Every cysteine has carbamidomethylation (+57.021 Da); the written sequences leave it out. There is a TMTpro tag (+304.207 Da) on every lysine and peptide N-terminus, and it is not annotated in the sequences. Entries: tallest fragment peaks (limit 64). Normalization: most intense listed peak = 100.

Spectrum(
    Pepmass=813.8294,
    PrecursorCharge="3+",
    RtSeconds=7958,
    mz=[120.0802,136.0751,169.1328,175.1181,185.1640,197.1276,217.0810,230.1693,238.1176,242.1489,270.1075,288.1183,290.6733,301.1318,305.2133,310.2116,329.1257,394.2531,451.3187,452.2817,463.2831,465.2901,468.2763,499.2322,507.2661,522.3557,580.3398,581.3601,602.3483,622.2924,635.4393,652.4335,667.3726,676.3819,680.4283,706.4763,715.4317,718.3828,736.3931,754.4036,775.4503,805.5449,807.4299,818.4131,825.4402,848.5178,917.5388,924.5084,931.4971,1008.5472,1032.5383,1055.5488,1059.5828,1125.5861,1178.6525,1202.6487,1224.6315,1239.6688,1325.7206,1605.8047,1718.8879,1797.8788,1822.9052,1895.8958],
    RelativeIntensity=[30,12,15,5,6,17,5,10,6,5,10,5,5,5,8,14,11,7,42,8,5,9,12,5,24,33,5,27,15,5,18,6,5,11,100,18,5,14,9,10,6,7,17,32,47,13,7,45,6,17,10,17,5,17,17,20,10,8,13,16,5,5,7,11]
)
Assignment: YLVPACIGFPVLVALAK 99%
Mods: only the fixed ones; Chemical formula: C105[13C]14H193N21[15N]4O26S; Calculated mass: 2438.4620 Da; Mass error: +1.8 ppm; Backbone bonds with an ion: 12 of 16; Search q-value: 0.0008; Observed mass: 2438.466 Da; Specificity: one end was not made by the enzyme
Identified fragments:
mz,ion
120.08,imm F
136.08,imm Y
305.21,cleaved tag
310.21,int(LVP)
329.13,int(PAC)
451.32,y1
468.28,b1
499.23,int(PACIG)
522.36,y2
581.36,b2
635.44,y3
652.43,a3
680.43,b3
706.48,y4
805.54,y5
848.52,b5
1008.55,b6
1178.65,b8
1325.72,b9

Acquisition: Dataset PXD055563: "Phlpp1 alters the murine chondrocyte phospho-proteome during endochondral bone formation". The sample under study is from Mus musculus. Digestion enzyme: trypsin. The instrument in this experiment was Orbitrap Fusion Lumos.